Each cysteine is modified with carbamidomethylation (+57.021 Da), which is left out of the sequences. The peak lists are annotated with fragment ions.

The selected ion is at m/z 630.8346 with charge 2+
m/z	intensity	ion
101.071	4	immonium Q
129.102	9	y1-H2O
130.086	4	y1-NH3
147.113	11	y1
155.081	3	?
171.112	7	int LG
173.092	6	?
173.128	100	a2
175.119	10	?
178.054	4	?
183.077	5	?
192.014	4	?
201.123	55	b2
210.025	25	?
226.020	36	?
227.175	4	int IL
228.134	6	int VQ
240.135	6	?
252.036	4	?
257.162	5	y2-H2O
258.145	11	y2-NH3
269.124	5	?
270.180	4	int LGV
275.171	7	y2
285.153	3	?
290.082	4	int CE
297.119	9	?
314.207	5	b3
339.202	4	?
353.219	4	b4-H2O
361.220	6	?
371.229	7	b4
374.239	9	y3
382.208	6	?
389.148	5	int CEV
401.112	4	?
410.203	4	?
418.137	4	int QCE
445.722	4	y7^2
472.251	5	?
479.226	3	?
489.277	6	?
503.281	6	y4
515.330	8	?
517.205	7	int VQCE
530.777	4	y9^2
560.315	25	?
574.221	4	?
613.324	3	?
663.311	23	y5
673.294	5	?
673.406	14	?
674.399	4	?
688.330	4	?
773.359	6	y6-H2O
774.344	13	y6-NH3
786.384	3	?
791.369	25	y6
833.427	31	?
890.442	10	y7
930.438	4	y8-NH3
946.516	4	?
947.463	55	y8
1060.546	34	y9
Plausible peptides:
1. SILGVQCEVQK: confident
Modifications: only the fixed ones; Formula: C53H93N15O18S; Calculated monoisotopic mass: 1259.6544 Da; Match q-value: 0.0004; Order taken from the database: S1-I2
Looks chimeric with: EAGGLCIAQSVR, 2+, precursor 630.82. Ions: y1 175.119, y3 361.220, y4 489.277, y5 560.315, y7 833.427, y8 946.516

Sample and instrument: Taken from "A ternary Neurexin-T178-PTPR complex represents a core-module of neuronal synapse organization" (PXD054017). The study covers Mus musculus and Rattus norvegicus. The digestion used trypsin.